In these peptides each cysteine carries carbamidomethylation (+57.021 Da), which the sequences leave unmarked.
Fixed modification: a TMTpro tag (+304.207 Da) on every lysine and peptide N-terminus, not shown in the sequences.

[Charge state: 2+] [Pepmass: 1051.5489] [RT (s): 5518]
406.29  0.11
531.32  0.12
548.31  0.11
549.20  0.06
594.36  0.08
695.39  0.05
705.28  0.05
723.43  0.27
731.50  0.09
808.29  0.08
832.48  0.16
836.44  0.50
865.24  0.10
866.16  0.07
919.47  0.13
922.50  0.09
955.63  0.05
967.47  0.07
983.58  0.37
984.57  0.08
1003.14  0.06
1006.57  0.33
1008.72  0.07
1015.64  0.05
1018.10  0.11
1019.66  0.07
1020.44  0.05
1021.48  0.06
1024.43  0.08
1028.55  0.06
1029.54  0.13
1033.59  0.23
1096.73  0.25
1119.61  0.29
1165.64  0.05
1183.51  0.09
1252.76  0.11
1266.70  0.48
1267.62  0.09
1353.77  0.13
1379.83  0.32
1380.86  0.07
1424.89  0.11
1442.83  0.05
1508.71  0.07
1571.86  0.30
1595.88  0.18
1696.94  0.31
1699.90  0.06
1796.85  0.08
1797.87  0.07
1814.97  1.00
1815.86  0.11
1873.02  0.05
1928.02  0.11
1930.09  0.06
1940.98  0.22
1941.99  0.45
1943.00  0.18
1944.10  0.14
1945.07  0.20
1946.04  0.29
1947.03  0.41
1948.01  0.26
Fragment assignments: b1+ = 406.29, y5+ = 531.32, b3+ = 594.36, a4+ = 695.39, b4+ = 723.43, y7+ = 731.50, y8+ = 832.48, b5+ = 836.44, y9+ = 919.47, a6+ = 955.63, b6+ = 983.58, b6+ isotope = 984.57, y10+ = 1006.57, b7+ = 1096.73, y11+ = 1119.61, b8-H2O+ = 1165.64, b9-H2O+ = 1252.76, y12+ = 1266.70, y12+ isotope = 1267.62, b10-H2O+ = 1353.77, y13+ = 1379.83, y13+ isotope = 1380.86, b11-H2O+ = 1424.89, b11+ = 1442.83, y14+ = 1508.71, b12+ = 1571.86, y15+ = 1595.88, y16+ = 1696.94, b14+ = 1699.90, b15-H2O+ = 1796.85, b15-H2O+ isotope = 1797.87, b15+ = 1814.97, b15+ isotope = 1815.86, b16+ = 1928.02
Sequences that fit:
1. TTSEIFLSSTAEGADLR, 99%
Mods: only the fixed ones; Calculated mass: 2101.0864 Da; Explained intensity: 62%; Backbone bonds with an ion: 15 of 16; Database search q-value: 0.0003; Neutral mass: 2101.083 Da; Order not fixed by the main ion series: G13-A14

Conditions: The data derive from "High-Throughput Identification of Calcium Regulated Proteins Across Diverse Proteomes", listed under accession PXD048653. The sample originates from Homo sapiens. Sample conditions: strain: HEK293T; material: cell lysate, soluble fraction after heating; treatment: thermal gradient 42-62 °C (PISA); fraction: 2. Protease: trypsin. Fragmentation by CID; spectra measured on Orbitrap Eclipse. The fragment scans are low resolution (about ±0.5 m/z).